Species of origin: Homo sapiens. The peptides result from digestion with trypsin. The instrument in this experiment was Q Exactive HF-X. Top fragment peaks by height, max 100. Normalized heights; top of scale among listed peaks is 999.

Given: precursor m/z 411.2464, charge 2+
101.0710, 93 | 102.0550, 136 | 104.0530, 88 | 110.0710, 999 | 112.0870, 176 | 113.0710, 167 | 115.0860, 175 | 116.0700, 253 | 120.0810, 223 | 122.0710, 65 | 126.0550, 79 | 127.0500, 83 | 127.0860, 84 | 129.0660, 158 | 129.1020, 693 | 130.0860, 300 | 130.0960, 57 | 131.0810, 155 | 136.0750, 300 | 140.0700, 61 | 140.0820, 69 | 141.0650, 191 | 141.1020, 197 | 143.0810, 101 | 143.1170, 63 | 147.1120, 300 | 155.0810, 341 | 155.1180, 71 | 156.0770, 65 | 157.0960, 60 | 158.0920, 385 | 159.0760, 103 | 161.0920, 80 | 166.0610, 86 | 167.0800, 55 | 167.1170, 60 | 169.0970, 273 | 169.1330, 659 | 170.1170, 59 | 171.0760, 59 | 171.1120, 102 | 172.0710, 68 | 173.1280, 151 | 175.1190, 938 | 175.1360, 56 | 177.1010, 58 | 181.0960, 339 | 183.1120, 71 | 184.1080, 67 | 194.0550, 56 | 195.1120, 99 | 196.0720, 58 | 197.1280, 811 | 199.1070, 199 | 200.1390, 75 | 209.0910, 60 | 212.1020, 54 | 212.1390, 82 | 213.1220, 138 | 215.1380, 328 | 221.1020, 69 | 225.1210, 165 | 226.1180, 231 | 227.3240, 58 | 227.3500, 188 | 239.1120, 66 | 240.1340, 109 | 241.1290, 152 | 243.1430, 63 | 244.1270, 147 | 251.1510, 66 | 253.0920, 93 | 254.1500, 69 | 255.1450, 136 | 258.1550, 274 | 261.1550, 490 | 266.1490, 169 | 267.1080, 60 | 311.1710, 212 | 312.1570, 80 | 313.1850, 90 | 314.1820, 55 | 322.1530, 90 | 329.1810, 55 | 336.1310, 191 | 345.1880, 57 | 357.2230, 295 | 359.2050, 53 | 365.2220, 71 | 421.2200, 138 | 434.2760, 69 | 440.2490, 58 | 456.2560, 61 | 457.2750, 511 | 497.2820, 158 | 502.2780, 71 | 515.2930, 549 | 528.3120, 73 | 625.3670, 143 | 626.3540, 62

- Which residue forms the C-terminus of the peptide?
  Lysine (K).

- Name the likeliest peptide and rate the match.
  VPPAPVNK, 98%

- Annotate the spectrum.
  147.1120 (y1) | 261.1550 (y2) | 457.2750 (y4) | 528.3120 (y5) | 625.3670 (y6) | 313.1850 (y6(2+)) | 197.1280 (b2) | 365.2220 (b4) | 129.1020 (y1-H2O) | 130.0860 (y1-NH3) | 243.1430 (y2-H2O) | 244.1270 (y2-NH3) | 440.2490 (y4-NH3) | 169.1330 (a2) | 266.1490 (int(PPA)) | 311.1710 (int(PVN))